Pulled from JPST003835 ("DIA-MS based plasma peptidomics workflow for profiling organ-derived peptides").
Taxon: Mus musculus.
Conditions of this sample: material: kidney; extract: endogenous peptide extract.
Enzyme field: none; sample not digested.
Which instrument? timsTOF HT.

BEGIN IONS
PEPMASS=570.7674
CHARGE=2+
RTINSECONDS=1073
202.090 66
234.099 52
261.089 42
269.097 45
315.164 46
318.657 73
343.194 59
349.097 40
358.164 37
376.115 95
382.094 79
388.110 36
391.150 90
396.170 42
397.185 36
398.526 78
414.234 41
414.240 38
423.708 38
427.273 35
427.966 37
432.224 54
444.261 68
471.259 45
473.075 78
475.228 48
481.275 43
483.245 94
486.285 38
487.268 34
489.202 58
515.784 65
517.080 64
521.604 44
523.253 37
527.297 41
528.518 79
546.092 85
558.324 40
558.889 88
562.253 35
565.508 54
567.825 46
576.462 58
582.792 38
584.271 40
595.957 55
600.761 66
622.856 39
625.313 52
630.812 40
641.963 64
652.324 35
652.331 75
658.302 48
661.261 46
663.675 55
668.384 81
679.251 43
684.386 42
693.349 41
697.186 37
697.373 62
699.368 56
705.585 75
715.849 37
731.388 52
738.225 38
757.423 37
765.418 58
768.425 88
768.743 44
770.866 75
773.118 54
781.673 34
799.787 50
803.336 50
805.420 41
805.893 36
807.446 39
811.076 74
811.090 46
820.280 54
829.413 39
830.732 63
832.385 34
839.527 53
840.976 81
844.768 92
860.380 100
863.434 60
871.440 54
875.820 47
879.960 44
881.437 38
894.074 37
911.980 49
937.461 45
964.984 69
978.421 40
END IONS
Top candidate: MEDLGDKAVY (highly likely, 90%)
PTMs: none
Chemical formula: C49H77N11O18S
Theoretical neutral mass: 1139.5169 Da
Precursor error: +3.0 ppm
Intensity explained: 10%
Bond coverage: 5 of 9
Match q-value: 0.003
Protein match: CDGSH iron-sulfur domain-containing protein 1 (Cisd1, Q91WS0)
Neutral mass: 1139.520 Da
Peak annotations: b(2) at 261.089; b(3) at 376.115; b(4) at 489.202; precursor-NH3(2+) at 562.253; y(6) at 652.331; b(6) at 661.261; y(7) at 765.418; a(8) at 832.385; b(8) at 860.380